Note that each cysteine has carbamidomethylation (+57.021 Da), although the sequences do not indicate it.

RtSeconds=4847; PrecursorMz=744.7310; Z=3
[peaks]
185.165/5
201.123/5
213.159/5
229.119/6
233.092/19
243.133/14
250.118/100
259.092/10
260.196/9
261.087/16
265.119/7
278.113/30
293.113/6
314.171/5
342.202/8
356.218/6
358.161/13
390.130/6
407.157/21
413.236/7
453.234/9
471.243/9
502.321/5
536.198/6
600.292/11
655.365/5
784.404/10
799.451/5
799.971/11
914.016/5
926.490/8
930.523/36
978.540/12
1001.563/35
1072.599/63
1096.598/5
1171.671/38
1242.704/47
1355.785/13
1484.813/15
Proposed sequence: NYEEVIEIAVAAGKNEELIK
Conf.: high, 99%
Other candidates: -
PTMs: none; Formula: C99H162N24O34; Monoisotopic mass: 2231.1685 Da; Error: +1.2 ppm; Share of listed intensity explained: 85%; Backbone bonds with an ion: 13 of 19; Protein: Clathrin heavy chain (SMACR_05963, A0A8S8ZQY1); Measured neutral mass: 2231.171 Da; Residues the ladder does not order: N1-Y2, G13-E16, E17-L18, I19-K20
Ion assignments:
y2+	260.20
y4+	502.32
y8+	930.52
y9+	1001.56
y10+	1072.60
y11+	1171.67
y12+	1242.70
y13+	1355.79
y14+	1484.81
y15++	799.45
b2+	278.11
b3+	407.16
b4+	536.20
b2-NH3+	261.09
b3-NH3+	390.13
a2+	250.12
int(VI-CO)	185.17
int(EV-CO)	201.12
int(VI)	213.16
int(EV)	229.12
int(IE)	243.13
int(EE)	259.09
int(YE-CO)	265.12
int(YE)	293.11
int(EIA)	314.17
int(EVI)	342.20
int(IEI)	356.22
int(EEV)	358.16
int(EIAV)	413.24
int(EEVI)	471.24

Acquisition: Sample species: Sordaria macrospora. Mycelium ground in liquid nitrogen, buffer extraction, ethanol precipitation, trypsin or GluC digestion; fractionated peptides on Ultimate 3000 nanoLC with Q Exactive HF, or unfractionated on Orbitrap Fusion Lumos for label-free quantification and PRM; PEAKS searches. Sample details: strain: R19027 (wild type); genotype: wild type; genome: PRJNA391581; material: mycelium; time: 7 days; medium: BMM liquid medium; method: trypsin digestion, pH 8. Digestion was done with trypsin.